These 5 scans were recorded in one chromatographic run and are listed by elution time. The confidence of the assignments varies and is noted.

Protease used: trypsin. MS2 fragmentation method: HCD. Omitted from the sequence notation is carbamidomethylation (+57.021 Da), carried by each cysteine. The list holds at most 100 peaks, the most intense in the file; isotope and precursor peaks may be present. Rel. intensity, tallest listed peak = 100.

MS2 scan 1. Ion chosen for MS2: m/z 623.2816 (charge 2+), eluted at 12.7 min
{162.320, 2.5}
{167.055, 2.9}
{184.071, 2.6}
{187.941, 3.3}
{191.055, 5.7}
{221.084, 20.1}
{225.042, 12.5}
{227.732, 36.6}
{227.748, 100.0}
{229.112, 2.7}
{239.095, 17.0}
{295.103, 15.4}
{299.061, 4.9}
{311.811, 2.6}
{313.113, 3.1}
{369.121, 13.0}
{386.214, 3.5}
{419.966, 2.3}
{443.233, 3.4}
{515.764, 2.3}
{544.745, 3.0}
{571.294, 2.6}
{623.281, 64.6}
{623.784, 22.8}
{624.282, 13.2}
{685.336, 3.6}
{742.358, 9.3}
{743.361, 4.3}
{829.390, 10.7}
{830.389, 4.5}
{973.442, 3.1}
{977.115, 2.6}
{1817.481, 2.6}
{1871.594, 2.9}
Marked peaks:
386.21	y(4)
443.23	y(5)
571.29	y(7)
623.28	parent^2
623.78	parent^2 M+1
624.28	parent^2 M+2
685.34	y(9)
742.36	y(10)
743.36	y(10) M+1
829.39	y(11)
830.39	y(11) M+1
973.44	y(13)
Candidates, best first:
- TGGGGSSGGGGAGPGGR (0.90)

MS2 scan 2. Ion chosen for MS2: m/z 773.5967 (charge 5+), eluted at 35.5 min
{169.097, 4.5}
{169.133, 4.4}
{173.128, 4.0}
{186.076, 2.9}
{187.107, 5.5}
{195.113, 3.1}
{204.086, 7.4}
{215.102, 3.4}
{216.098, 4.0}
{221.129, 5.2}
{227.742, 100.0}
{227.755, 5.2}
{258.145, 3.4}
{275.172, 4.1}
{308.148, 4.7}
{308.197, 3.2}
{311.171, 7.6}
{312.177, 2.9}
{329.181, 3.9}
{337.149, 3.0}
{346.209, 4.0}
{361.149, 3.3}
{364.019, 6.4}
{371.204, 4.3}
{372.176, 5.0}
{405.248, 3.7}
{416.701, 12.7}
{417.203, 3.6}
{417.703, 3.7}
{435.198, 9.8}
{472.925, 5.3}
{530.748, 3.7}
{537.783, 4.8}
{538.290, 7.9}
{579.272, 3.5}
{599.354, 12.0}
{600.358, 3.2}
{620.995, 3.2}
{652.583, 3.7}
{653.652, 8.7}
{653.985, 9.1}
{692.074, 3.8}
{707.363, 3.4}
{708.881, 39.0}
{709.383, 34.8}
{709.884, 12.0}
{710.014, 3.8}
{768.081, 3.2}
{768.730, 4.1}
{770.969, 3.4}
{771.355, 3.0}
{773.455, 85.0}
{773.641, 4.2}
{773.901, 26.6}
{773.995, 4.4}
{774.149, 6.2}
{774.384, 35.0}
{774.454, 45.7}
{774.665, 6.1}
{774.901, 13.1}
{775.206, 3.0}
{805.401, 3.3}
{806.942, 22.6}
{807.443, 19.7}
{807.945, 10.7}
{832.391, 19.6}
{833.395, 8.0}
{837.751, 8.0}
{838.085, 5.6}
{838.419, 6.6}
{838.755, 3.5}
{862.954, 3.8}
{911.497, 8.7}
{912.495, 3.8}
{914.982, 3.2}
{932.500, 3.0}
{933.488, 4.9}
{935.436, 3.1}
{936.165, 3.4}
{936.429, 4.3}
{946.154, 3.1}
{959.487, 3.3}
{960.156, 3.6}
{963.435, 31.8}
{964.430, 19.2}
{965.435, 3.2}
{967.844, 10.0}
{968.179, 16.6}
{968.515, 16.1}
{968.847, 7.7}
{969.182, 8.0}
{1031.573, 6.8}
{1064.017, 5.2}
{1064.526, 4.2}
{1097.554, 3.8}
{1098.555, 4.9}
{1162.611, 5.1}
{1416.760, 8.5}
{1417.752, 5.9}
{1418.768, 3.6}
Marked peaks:
308.15	b(5)-H2O^2
308.20	int(PPL)
311.17	y(5)^2
371.20	y(3)
372.18	b(6)-H2O^2
405.25	int(PPPL)
416.70	b(7)^2
417.20	b(7)^2 M+1
417.70	b(7)^2 M+2
435.20	b(3)
472.93	y(13)^3
530.75	b(9)^2
538.29	y(15)^3
579.27	b(10)^2
599.35	int(PPPPPL)
600.36	int(PPPPPL) M+1
708.88	y(13)^2
709.38	y(13)^2 M+1
709.88	y(13)^2 M+2
806.94	y(15)^2
807.44	y(15)^2 M+1
807.95	y(15)^2 M+2
832.39	b(7)
833.40	b(7) M+1
935.44	a(8)
963.44	b(8)
964.43	b(8) M+1
965.44	b(8) M+2
967.84	y(27)^3
968.18	y(27)^3 M+1
968.52	y(27)^3 M+2
968.85	y(27)^3 M+3
1416.76	y(13)
1417.75	y(13) M+1
Candidates, best first:
- RYDPTQAMPPPPPLPSQYSQPVPPLSNSSLHIHSK (0.90)

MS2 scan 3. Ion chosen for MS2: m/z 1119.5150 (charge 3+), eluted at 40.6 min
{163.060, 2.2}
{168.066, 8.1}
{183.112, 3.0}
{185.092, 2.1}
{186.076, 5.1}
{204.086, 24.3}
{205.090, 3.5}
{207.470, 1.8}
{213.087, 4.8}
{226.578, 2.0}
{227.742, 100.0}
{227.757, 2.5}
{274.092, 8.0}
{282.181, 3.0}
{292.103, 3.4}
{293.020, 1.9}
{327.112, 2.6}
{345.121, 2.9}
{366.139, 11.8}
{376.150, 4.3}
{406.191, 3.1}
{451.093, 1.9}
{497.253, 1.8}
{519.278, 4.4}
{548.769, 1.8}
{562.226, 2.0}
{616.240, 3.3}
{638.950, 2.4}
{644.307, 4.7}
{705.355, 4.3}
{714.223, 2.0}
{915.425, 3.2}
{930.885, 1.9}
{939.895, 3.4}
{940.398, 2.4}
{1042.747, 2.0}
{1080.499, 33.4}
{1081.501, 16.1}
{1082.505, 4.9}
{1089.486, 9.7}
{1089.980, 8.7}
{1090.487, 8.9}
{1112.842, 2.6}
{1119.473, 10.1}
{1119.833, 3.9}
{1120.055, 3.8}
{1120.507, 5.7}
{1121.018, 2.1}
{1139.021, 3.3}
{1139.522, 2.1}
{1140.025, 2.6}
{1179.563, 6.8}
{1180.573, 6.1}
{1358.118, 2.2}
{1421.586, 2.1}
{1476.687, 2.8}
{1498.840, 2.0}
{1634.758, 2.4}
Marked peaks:
183.11	b(2)-H2O
282.18	b(3)-H2O
327.11	int(PSC-H2O)
345.12	int(PSC)
376.15	int(PDY)
406.19	y(4)
519.28	y(5)
562.23	int(PDYW)
616.24	int(PSCPSS)
644.31	b(6)
705.36	y(6)
915.43	b(9)
1080.50	y(9)
1081.50	y(9) M+1
1082.51	y(9) M+2
1179.56	y(10)
1180.57	y(10) M+1
Candidates, best first:
- VTVPSCPSSPCSSVTSSTENLVPDYWIDGSK (0.60)

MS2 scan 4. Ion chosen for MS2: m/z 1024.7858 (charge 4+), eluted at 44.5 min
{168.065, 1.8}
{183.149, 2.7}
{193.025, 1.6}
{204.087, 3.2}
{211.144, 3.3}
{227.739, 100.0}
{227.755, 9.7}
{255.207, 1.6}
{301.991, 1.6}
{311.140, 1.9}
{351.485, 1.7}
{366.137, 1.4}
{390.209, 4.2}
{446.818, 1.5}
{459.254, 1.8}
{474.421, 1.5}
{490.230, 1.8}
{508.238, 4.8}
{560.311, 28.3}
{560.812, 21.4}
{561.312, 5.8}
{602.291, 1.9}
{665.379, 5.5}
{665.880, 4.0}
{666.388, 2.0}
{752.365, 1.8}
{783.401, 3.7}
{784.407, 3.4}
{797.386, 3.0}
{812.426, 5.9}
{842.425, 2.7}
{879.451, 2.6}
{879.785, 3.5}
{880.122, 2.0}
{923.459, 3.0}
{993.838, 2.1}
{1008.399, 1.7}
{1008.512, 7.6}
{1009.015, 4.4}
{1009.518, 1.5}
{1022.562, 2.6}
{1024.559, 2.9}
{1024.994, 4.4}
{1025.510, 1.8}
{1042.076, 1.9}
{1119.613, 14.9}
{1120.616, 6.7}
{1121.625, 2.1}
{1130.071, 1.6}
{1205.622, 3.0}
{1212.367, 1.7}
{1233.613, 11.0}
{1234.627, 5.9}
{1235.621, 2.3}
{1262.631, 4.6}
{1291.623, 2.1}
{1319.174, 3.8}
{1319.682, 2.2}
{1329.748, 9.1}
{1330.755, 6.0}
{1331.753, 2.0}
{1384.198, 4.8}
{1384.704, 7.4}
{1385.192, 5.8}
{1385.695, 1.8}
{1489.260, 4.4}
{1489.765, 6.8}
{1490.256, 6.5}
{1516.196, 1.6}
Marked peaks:
390.21	y(4)
508.24	int(PPPTD)
560.31	y(11)^2
560.81	y(11)^2 M+1
561.31	y(11)^2 M+2
602.29	y(6)
665.38	y(13)^2
665.88	y(13)^2 M+1
666.39	y(13)^2 M+2
797.39	b(8)
812.43	y(8)
1008.51	b(20)^2
1009.02	b(20)^2 M+1
1009.52	b(20)^2 M+2
1022.56	y(10)
1119.61	y(11)
1120.62	y(11) M+1
1121.63	y(11) M+2
1205.62	a(12)
1233.61	b(12)
1234.63	b(12) M+1
1235.62	b(12) M+2
1329.75	y(13)
1330.76	y(13) M+1
1331.75	y(13) M+2
1384.20	b(27)^2
1384.70	b(27)^2 M+1
1489.26	b(29)^2
1489.77	b(29)^2 M+1
1490.26	b(29)^2 M+2
Candidates, best first:
- RPASEQAGPPELPPPPPPAEPPPTDLMPLPPLPLPDGSAR (0.60)

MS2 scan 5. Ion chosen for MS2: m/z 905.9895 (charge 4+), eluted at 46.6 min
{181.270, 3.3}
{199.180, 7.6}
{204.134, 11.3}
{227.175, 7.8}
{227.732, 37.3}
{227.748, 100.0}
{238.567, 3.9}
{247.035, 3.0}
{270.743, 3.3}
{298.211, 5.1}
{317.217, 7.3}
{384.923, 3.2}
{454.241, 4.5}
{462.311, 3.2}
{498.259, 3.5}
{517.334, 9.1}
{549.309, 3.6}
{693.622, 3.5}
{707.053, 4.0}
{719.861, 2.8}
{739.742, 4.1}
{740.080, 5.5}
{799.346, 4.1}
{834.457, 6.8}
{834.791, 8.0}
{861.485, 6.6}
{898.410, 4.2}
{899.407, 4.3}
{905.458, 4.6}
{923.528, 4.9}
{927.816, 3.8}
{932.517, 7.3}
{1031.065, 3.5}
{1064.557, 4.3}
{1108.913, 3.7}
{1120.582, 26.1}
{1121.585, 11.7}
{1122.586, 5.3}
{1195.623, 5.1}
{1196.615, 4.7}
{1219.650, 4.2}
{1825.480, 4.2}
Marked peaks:
199.18	a(2)
204.13	y(2)
227.18	b(2)
298.21	b(3)
317.22	y(3)
454.24	int(PNNK)
517.33	y(5)
861.49	y(8)
932.52	y(9)
1031.07	b(20)^2
1120.58	y(11)
1121.59	y(11) M+1
1122.59	y(11) M+2
1195.62	b(12)
1219.65	y(12)
Candidates, best first:
- LIAPVADDETAVPNNKITVVGVGQVGMACAISILGK (0.90)